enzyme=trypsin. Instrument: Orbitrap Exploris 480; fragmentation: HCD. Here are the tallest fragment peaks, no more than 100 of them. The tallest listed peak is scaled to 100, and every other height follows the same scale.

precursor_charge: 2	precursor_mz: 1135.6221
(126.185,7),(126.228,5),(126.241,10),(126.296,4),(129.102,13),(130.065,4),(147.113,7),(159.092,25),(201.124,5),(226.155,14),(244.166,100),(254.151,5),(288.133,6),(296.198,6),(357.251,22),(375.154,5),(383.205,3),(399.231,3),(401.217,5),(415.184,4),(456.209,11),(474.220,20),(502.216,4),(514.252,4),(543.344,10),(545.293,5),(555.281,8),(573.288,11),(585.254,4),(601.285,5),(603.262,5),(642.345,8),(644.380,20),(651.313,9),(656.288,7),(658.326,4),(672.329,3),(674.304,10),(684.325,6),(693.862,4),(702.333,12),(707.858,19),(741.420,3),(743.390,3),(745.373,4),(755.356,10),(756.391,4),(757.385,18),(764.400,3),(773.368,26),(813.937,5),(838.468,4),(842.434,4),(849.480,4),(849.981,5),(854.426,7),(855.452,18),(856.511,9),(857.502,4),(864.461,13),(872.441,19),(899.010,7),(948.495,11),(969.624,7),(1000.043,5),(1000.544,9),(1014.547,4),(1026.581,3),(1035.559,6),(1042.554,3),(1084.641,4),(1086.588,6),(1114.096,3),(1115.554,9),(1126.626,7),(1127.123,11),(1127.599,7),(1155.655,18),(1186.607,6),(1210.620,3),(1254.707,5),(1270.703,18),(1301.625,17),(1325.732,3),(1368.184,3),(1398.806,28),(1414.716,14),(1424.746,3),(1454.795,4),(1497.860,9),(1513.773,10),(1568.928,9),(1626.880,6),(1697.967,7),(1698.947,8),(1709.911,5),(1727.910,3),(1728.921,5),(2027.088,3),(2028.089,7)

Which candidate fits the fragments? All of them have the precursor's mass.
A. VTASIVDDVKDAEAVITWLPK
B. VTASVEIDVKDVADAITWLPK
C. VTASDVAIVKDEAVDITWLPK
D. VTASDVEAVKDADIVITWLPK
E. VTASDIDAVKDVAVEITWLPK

VTASDVEAVKDADIVITWLPK, candidate D. Matched b and y ions by option: 17 for A, 15 for B, 19 for C, 35 for D and 26 for E.

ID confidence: firm
Interpreted peaks: y1 = 147.113, y2 = 244.166, y3 = 357.251, y5 = 644.380, y8 = 969.624, y9 = 1084.641, y11 = 1270.703, y12 = 1398.806, y13 = 1497.860, y14 = 1568.928, y15 = 1697.967, y15++ = 849.480, y16++ = 899.010, y18++ = 1000.043, y19++ = 1035.559, b2 = 201.124, b5 = 474.220, b6 = 573.288, b7 = 702.333, b8 = 773.368, b9 = 872.441, b10 = 1000.544, b11 = 1115.554, b12 = 1186.607, b13 = 1301.625, b13++ = 651.313, b14 = 1414.716, b14++ = 707.858, b15 = 1513.773, b15++ = 757.385, b16 = 1626.880, b16++ = 813.937, b17 = 1727.910, b17++ = 864.461, b19 = 2027.088, y1-H2O = 129.102, y2-H2O = 226.155, b3-H2O = 254.151, b5-H2O = 456.209, b6-H2O = 555.281, b7-H2O = 684.325, b8-H2O = 755.356, b9-H2O = 854.426, b17-H2O = 1709.911, b17-H2O++ = 855.452, b18-H2O++ = 948.495, a6 = 545.293, a8 = 745.373, parent-H2O++ = 1126.626, parent-NH3++ = 1127.123, int TW = 288.133, int TASD = 375.154, int ITW = 401.217, int DVEA = 415.184, W immonium = 159.092, y15++ iso1 = 849.981, b17 iso1 = 1728.921, b19 iso1 = 2028.089